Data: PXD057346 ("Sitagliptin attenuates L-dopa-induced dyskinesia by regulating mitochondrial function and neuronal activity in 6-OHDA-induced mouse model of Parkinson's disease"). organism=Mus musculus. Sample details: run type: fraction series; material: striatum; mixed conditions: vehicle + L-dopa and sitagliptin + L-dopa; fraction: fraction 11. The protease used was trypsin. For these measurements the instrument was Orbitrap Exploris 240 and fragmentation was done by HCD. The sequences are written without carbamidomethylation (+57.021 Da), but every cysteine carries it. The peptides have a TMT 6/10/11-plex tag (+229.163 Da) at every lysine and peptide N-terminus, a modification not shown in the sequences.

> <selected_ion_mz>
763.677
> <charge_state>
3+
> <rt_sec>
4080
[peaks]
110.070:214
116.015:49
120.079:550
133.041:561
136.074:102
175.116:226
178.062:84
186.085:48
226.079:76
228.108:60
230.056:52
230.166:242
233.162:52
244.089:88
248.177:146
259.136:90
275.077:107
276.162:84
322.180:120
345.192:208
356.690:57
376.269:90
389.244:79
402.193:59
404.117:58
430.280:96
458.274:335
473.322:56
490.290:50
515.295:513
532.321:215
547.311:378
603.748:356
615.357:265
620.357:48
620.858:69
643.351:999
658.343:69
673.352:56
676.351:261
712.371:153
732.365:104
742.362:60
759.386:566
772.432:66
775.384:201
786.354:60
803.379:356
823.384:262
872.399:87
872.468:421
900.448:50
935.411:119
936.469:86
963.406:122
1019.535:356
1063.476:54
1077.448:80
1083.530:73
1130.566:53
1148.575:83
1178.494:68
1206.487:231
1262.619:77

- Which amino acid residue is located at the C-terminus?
  It is arginine (R).

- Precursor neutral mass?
  It comes to 2288.009 Da, via (m/z − 1.00728) × 3.

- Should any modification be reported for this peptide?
  Reportable modification: yes; oxidation on M11.

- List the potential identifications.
  DIGQCCNEFIM[Oxidation]EGTLTR
Confidence: secure

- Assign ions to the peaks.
  175.116 y_1
276.162 y_2
389.244 y_3
490.290 y_4
547.311 y_5
676.351 y_6
823.384 y_7
936.469 y_8
1083.530 y_9
345.192 b_1
458.274 b_2
515.295 b_3
643.351 b_4
803.379 b_5
963.406 b_6
1077.448 b_7
1206.487 b_8
259.136 y_2-NH3
658.343 y_6-H2O
759.386 y_7-CH4SO
872.468 y_8-CH4SO
1019.535 y_9-CH4SO
1148.575 y_10-CH4SO
1262.619 y_11-CH4SO
786.354 b_5-NH3
430.280 a_2
615.357 a_4
775.384 a_5
935.411 a_6
1178.494 a_8
186.085 internal GQ
226.079 internal NE-H2O
244.089 internal NE
275.077 internal CN
404.117 internal CNE
120.079 imm. F
133.041 imm. C(cam)
230.166 cleaved tag

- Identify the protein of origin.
  Son of sevenless homolog 1 (Sos1, Q62245), residues 436 to 452.

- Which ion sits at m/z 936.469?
  The peak at m/z 936.469 is the ion y_8, which here means the last 8 residues (IMEGTLTR), charge 1+.

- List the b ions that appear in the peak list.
  b1, b2, b3, b4, b5, b6, b7 and b8.

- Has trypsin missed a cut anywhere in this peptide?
  Zero.